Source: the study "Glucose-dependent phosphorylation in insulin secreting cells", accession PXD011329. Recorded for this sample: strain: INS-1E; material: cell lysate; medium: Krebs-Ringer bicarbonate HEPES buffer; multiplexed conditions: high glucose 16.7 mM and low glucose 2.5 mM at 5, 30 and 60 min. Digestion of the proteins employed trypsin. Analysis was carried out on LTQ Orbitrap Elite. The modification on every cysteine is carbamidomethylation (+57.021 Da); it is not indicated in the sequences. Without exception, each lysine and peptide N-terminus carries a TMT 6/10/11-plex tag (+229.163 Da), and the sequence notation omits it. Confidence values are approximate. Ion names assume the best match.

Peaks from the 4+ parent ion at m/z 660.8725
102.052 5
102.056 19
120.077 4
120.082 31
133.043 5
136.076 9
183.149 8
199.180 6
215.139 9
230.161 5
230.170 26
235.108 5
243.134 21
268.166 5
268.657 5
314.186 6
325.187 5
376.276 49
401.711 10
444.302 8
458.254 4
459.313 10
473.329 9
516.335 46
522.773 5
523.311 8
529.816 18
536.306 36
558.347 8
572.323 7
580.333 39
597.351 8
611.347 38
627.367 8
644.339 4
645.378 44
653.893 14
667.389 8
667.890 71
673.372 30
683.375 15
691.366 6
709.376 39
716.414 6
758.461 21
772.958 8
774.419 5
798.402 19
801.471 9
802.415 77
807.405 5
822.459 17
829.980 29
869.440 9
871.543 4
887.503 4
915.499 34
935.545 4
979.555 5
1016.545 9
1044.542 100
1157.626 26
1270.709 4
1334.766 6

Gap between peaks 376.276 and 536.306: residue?
The match is cysteine (C) with carbamidomethylation: gap 160.030, residue mass 160.031.

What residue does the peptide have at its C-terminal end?
Lysine, written K.

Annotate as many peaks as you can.
102.06 = imm(E), 120.08 = imm(F), 133.04 = imm(C(cam)), 136.08 = imm(Y), 230.17 = tag ion, 268.17 = int PIG, 268.66 = y2++, 325.19 = int PIGG, 376.28 = y1+, 529.82 = b5++, 536.31 = y2+, 572.32 = b3+, 611.35 = b6++, 667.89 = b7++, 683.38 = y3+, 716.41 = b8++, 772.96 = b9++, 798.40 = y4+, 801.47 = b10++, 829.98 = b11++, 869.44 = y5+, 979.56 = b14++, 1334.77 = b7+

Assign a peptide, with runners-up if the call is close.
{"NLDKEYLPIGGLADFCK": 0.99}

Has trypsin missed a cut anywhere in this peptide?
Missed cleavage count: 1; located after K4.

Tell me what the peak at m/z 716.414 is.
The m/z 716.414 peak is b8++, meaning the first 8 residues (NLDKEYLP), charge 2+.

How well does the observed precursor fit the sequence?
Computed m/z 660.8723, giving +0.3 ppm error.